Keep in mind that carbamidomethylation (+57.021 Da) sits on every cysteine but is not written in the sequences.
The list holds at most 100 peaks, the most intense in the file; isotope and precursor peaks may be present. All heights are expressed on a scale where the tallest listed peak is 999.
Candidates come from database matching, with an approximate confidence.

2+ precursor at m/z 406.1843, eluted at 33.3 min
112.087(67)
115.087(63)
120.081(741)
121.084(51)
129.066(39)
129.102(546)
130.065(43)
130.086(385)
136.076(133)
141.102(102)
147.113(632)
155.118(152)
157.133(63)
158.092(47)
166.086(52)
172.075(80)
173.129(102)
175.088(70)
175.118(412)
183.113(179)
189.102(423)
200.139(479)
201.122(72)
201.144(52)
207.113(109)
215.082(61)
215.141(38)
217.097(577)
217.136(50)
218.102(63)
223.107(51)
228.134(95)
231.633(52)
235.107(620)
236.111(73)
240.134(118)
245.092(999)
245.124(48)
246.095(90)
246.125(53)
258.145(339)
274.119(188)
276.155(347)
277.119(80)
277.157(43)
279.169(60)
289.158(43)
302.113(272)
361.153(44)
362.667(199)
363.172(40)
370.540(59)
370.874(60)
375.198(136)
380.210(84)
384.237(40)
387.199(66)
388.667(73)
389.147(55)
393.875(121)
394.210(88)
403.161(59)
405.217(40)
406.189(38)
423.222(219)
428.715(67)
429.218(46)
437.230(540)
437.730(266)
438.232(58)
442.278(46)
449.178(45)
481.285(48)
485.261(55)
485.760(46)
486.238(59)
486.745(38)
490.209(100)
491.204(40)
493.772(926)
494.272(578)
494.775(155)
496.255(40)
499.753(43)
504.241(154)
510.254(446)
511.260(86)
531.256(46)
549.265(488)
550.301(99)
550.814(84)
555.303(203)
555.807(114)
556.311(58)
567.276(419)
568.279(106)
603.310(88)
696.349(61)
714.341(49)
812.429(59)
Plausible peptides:
1. D(-18.01)FGSFEK (confidence 90%)
Elemental formula: C38H50N8O12; Backbone bonds with an ion: 6 of 6; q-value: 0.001; Protein match: Superoxide dismutase [Mn], mitochondrial (Sod2, P09671); Organism: Mus musculus
Peak identities:
Imm-F	120.081
Imm-F iso1	121.084
y1-H2O+	129.102
y1-NH3+	130.086
y1+	147.113
internal-SF-CO	207.113
a2+	217.097
a2+ iso1	218.102
internal-SF	235.107
internal-SF iso1	236.111
b2+	245.092
b2+ iso1	246.095
y2-H2O+	258.145
a3+	274.119
y2+	276.155
internal-FE	277.119
y2+ iso1	277.157
b3+	302.113
b4+	389.147
y3+	423.222
y4+	510.254
y4+ iso1	511.260
y5-H2O+	549.265
y5+	567.276
y5+ iso1	568.279
y6+	714.341

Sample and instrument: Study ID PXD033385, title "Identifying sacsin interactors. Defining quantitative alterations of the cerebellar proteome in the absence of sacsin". The study covers Homo sapiens and Mus musculus. The sample: strain: C57BL/6; material: cerebellum; genotype: Sacs knockout; extract: whole tissue lysate (8 M urea); method: Orbitrap Exploris 480. Protease for the digest: trypsin. Fragment ions were generated by HCD.